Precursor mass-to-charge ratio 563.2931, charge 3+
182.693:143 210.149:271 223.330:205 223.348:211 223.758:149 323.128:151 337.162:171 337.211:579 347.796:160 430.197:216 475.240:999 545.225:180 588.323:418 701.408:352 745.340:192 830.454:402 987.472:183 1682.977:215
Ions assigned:
b4 430.197
y3 475.240
b5 545.225
y4 588.323
y5 701.408
b7 745.340
y6 830.454
b9 987.472
Suggested sequence: DKDADSLLEIIWNR
Chance of being right: 99%
Could also be: none found
Calculated mass: 1686.8577 Da
Error: -0.1 ppm
Explained intensity: 57%
Bonds covered: 7 of 13
Measured neutral mass: 1686.857 Da
Order not fixed by the main ion series: D1-A4, S6-L7, W12-R14

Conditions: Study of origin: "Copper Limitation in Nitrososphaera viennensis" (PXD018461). Sample organism: Nitrososphaera viennensis EN76. Conditions of this sample: strain: EN76; material: cells; treatment: copper limitation (TETA chelator); time: 13 days; extract: TRIzol protein extract. The proteins were cleaved with trypsin. Data were collected on Q Exactive Plus. Fragment peaks have been charge-reduced to 1+ wherever their charge could be determined.